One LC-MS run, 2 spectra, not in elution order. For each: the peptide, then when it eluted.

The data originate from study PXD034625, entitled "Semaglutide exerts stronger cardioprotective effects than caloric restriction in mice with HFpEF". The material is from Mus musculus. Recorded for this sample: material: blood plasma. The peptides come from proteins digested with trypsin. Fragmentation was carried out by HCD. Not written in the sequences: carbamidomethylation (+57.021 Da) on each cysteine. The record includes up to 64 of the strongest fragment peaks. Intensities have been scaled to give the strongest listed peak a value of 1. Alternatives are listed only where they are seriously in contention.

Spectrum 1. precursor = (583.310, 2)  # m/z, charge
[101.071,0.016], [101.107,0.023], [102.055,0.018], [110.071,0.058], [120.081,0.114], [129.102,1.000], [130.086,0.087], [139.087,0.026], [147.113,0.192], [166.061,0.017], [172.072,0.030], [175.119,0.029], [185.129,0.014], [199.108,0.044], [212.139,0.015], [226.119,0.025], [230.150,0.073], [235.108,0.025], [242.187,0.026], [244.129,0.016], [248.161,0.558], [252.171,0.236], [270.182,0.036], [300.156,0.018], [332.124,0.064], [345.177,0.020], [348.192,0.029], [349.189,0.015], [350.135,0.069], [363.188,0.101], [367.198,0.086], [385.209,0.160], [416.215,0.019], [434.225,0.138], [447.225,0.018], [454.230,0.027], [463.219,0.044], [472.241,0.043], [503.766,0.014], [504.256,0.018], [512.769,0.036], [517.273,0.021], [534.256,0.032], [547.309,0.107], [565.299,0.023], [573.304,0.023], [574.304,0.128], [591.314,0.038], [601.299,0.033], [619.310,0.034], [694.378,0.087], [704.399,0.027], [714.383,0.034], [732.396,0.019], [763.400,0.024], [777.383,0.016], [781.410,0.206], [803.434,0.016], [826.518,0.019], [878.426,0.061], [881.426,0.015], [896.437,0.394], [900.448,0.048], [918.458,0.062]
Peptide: [Formyl]-LKDSFLADTK
Est. probability: 0.90
Fragment matches:
[101.071,0.016] = n/a, [101.107,0.023] = imm. K, [102.055,0.018] = n/a, [110.071,0.058] = n/a, [120.081,0.114] = imm. F, [129.102,1.000] = y1-H2O+, [130.086,0.087] = y1-NH3+, [139.087,0.026] = n/a, [147.113,0.192] = y1+, [166.061,0.017] = n/a, [172.072,0.030] = n/a, [175.119,0.029] = n/a, [185.129,0.014] = LA internal, [199.108,0.044] = n/a, [212.139,0.015] = n/a, [226.119,0.025] = n/a, [230.150,0.073] = y2-H2O+, [235.108,0.025] = SF internal, [242.187,0.026] = a2+, [244.129,0.016] = KD internal, [248.161,0.558] = y2+, [252.171,0.236] = b2-H2O+, [270.182,0.036] = b2+, [300.156,0.018] = LAD internal, [332.124,0.064] = DSF-H2O internal, [345.177,0.020] = y3-H2O+, [348.192,0.029] = SFL internal, [349.189,0.015] = n/a, [350.135,0.069] = DSF internal, [363.188,0.101] = y3+, [367.198,0.086] = b3-H2O+, [385.209,0.160] = b3+, [416.215,0.019] = y4-H2O+, [434.225,0.138] = y4+, [447.225,0.018] = FLAD internal, [454.230,0.027] = b4-H2O+, [463.219,0.044] = DSFL internal, [472.241,0.043] = b4+, [503.766,0.014] = y9-H2O++, [504.256,0.018] = y9-NH3++, [512.769,0.036] = y9++, [517.273,0.021] = n/a, [534.256,0.032] = n/a, [547.309,0.107] = y5+, [565.299,0.023] = n/a, [573.304,0.023] = n/a, [574.304,0.128] = parent-H2O++, [591.314,0.038] = a5+, [601.299,0.033] = b5-H2O+, [619.310,0.034] = b5+, [694.378,0.087] = y6+, [704.399,0.027] = a6+, [714.383,0.034] = b6-H2O+, [732.396,0.019] = b6+, [763.400,0.024] = y7-H2O+, [777.383,0.016] = n/a, [781.410,0.206] = y7+, [803.434,0.016] = b7+, [826.518,0.019] = n/a, [878.426,0.061] = y8-H2O+, [881.426,0.015] = n/a, [896.437,0.394] = y8+, [900.448,0.048] = b8-H2O+, [918.458,0.062] = b8+
Eluted at 37.7 min

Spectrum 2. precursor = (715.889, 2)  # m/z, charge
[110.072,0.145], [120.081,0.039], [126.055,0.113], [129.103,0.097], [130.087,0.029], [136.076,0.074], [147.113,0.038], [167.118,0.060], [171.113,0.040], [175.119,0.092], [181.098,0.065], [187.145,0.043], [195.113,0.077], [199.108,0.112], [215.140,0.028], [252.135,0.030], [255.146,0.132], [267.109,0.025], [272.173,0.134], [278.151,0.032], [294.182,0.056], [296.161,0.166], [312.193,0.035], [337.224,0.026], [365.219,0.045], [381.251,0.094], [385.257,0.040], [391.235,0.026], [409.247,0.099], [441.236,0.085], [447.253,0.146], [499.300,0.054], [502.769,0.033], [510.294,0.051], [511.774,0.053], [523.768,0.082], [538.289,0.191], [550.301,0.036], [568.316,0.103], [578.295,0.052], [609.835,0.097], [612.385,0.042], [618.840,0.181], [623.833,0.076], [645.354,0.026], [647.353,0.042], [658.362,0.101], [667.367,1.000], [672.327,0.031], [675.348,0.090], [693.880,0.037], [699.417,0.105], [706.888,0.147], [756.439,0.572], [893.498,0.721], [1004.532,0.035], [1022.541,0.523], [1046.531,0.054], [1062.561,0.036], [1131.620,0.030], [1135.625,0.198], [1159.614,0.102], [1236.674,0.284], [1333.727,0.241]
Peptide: PPTIEHGSINLPR
Est. probability: 0.99
Fragment matches:
[110.072,0.145] = imm. H, [120.081,0.039] = n/a, [126.055,0.113] = n/a, [129.103,0.097] = n/a, [130.087,0.029] = n/a, [136.076,0.074] = n/a, [147.113,0.038] = n/a, [167.118,0.060] = a2+, [171.113,0.040] = PT-CO internal, [175.119,0.092] = y1+, [181.098,0.065] = PT-H2O internal, [187.145,0.043] = TI-CO internal, [195.113,0.077] = b2+, [199.108,0.112] = PT internal, [215.140,0.028] = TI internal, [252.135,0.030] = n/a, [255.146,0.132] = y2-NH3+, [267.109,0.025] = EH internal, [272.173,0.134] = y2+, [278.151,0.032] = b3-H2O+, [294.182,0.056] = PTI-H2O internal, [296.161,0.166] = b3+, [312.193,0.035] = PTI internal, [337.224,0.026] = n/a, [365.219,0.045] = n/a, [381.251,0.094] = a4+, [385.257,0.040] = y3+, [391.235,0.026] = b4-H2O+, [409.247,0.099] = b4+, [441.236,0.085] = PTIE internal, [447.253,0.146] = y8++, [499.300,0.054] = y4+, [502.769,0.033] = y9-H2O++, [510.294,0.051] = a5+, [511.774,0.053] = y9++, [523.768,0.082] = b10++, [538.289,0.191] = b5+, [550.301,0.036] = n/a, [568.316,0.103] = y10++, [578.295,0.052] = PTIEH internal, [609.835,0.097] = y11-H2O++, [612.385,0.042] = y5+, [618.840,0.181] = y11++, [623.833,0.076] = n/a, [645.354,0.026] = n/a, [647.353,0.042] = a6+, [658.362,0.101] = y12-H2O++, [667.367,1.000] = y12++, [672.327,0.031] = n/a, [675.348,0.090] = b6+, [693.880,0.037] = n/a, [699.417,0.105] = y6+, [706.888,0.147] = parent-H2O++, [756.439,0.572] = y7+, [893.498,0.721] = y8+, [1004.532,0.035] = y9-H2O+, [1022.541,0.523] = y9+, [1046.531,0.054] = b10+, [1062.561,0.036] = n/a, [1131.620,0.030] = a11+, [1135.625,0.198] = y10+, [1159.614,0.102] = b11+, [1236.674,0.284] = y11+, [1333.727,0.241] = y12+
Eluted at 27.1 min